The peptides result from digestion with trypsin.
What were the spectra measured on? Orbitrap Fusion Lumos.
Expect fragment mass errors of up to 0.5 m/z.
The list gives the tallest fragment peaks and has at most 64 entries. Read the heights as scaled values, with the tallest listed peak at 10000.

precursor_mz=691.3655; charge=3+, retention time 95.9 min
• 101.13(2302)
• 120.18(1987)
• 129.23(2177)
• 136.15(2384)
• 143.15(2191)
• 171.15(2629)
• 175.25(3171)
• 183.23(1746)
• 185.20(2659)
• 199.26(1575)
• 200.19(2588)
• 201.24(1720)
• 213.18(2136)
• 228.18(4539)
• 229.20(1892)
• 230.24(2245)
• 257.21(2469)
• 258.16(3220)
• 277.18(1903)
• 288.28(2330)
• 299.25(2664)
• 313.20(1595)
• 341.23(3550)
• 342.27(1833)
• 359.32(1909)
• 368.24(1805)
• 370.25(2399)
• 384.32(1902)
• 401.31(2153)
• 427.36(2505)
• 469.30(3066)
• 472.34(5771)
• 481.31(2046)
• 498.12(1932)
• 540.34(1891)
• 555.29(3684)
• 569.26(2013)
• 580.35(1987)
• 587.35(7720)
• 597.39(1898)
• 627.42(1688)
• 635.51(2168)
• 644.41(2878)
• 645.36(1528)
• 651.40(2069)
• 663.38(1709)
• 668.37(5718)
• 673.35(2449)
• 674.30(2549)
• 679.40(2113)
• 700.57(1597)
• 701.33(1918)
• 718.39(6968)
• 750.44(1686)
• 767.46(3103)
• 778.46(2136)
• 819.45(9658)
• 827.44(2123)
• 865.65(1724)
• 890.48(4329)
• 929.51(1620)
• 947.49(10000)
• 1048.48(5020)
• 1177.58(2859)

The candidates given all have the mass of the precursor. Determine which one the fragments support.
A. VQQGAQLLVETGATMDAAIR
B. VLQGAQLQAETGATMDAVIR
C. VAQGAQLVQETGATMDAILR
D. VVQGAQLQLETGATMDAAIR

C.

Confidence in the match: 99%
Fragment assignments:
143.15 a2
171.15 b2
175.25 y1
288.28 y2
299.25 b3
384.32 y3-NH3 or b8++
401.31 y3
427.36 b5
472.34 y4
555.29 b6
587.35 y5
627.42 b13++
651.40 b7-NH3
668.37 b7
701.33 y6-NH3
718.39 y6
750.44 b8-NH3 or y14-H2O++
767.46 b8
819.45 y7
827.44 b17-H2O++
890.48 y8
929.51 y9-H2O
947.49 y9
1048.48 y10
1177.58 y11